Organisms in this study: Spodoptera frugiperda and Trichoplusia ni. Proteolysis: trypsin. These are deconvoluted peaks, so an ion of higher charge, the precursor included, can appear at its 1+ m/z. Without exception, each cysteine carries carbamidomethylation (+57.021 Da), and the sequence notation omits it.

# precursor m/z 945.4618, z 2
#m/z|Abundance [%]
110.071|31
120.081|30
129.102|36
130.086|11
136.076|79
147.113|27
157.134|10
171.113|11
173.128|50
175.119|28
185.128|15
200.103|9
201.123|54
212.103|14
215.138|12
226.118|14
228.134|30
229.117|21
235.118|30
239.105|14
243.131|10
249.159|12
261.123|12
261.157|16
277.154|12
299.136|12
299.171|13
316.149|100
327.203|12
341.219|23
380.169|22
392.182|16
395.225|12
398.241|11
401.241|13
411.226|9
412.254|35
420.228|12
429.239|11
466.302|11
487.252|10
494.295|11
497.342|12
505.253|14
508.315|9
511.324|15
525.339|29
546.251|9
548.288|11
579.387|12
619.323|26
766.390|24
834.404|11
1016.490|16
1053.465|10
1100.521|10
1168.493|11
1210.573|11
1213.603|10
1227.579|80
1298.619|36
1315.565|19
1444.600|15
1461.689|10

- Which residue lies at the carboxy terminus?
  K (lysine).

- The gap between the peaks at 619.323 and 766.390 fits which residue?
  The interval measures 147.067 and matches phenylalanine (F), residue mass 147.068.

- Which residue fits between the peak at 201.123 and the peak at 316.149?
  Subtraction gives 115.026, which matches the residue mass of aspartate (D) (115.027).

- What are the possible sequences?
  1. TVDLYAPNSYFAQCIK, very strong, 99%

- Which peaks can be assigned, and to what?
  - 147.113: y1
- 420.228: y3
- 548.288: y4
- 619.323: y5
- 766.390: y6
- 1016.490: y8
- 1227.579: y10
- 1298.619: y11
- 1461.689: y12
- 201.123: b2
- 316.149: b3
- 429.239: b4
- 129.102: y1-H2O
- 130.086: y1-NH3
- 411.226: b4-H2O
- 173.128: a2
- 401.241: a4
- 200.103: internal-AQ
- 212.103: internal-PN
- 229.117: internal-DL
- 249.159: internal-LY-CO
- 277.154: internal-LY
- 299.136: internal-PNS
- 392.182: internal-DLY
- 120.081: immonium F
- 136.076: immonium Y

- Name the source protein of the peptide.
  Polynucleotide 5'-hydroxyl-kinase NOL9 (SFRICE_003399, A0A2H1W1H9, Spodoptera frugiperda), residues 440 to 455 (not unique: other genes encoding it, 1).

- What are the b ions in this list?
  b2, b3 and b4.